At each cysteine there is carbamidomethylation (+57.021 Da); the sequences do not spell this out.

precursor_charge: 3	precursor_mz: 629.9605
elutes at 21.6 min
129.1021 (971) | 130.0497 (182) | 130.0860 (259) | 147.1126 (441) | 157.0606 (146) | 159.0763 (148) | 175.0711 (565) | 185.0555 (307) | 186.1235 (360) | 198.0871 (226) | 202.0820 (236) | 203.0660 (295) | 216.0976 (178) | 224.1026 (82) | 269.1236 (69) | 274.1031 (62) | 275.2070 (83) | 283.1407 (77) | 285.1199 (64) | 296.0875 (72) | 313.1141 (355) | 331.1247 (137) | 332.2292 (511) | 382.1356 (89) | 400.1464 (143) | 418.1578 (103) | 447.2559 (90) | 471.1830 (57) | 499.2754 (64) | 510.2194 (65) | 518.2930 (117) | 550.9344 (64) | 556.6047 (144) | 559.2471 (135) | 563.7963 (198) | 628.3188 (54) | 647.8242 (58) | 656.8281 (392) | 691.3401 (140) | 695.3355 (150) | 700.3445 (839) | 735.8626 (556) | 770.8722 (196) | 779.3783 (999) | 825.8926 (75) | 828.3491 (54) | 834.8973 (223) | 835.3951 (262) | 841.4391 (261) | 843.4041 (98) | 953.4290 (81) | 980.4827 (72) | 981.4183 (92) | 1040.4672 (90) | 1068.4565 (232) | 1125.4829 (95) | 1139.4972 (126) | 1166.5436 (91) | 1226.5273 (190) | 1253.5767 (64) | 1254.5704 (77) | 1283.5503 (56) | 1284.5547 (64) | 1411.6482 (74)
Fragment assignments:
147.1126	y1+ +K
275.2070	y2+ +K
332.2292	y3+ +G
447.2559	y4+ +D
518.2930	y5+ +A
841.4391	y8+ +PPE
499.2754	y9++ +R
563.7963	y10++ +E
628.3188	y11++ +E
656.8281	y12++ +G
700.3445	y13++ +S
735.8626	y14++ +A
779.3783	y15++ +S
843.4041	y16++ +Q
203.0660	b2+ +DS
331.1247	b3+ +Q
418.1578	b4+ +S
129.1021	y1-H2O+
130.0860	y1-NH3+
647.8242	y12-H2O++
691.3401	y13-H2O++
770.8722	y15-NH3++
834.8973	y16-NH3++
185.0555	b2-H2O+
313.1141	b3-H2O+
400.1464	b4-H2O+
471.1830	b5-H2O+
175.0711	a2+
159.0763	internal-SA
186.1235	internal-GK
198.0871	internal-SQ-H2O
216.0976	internal-SQ
274.1031	internal-SGE
510.2194	internal-PPEAD
835.3951	y16-NH3++ isotope
Possible peptides:
1) DSQSASGEERPPEADGKK	secure, 99%
Monoisotopic mass: 1886.8606 Da; Precursor error: -0.5 ppm; Backbone bonds with an ion: 14 of 17; Species: Homo sapiens; Measured neutral mass: 1886.860 Da

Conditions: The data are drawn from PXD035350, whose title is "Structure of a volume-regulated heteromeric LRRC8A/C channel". Species listed for the study: Homo sapiens and Mus musculus. Proteins were digested with trypsin. Which instrument? Orbitrap Exploris 480.